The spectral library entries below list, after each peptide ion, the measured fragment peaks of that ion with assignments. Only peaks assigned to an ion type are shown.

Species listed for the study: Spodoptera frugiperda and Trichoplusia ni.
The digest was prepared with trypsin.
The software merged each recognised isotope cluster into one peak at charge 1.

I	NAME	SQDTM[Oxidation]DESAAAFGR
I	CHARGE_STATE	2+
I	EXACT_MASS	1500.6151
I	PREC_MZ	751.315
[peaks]
175.118;8%(y1) 188.101;4%(a2) 199.071;6%(b2-17) 216.098;54%(b2) 232.142;29%(y2)
263.070;6%(int(M[Oxidation]D)) 276.133;16%(int(AFG)) 314.096;6%(b3-17) 331.123;22%(b3) 362.186;5%(y3-17)
364.116;6%(int(DTM[Oxidation])) 379.209;29%(y3) 432.169;5%(b4) 450.246;42%(y4) 521.286;30%(y5)
592.320;36%(y6) 679.352;79%(y7) 808.398;58%(y8) 923.421;100%(y9) 1006.466;43%(y10-64)
1070.448;31%(y10) 1107.505;46%(y11-64) 1171.494;26%(y11) 1222.535;83%(y12-64) 1286.542;34%(y12)
Estimated probability: 0.99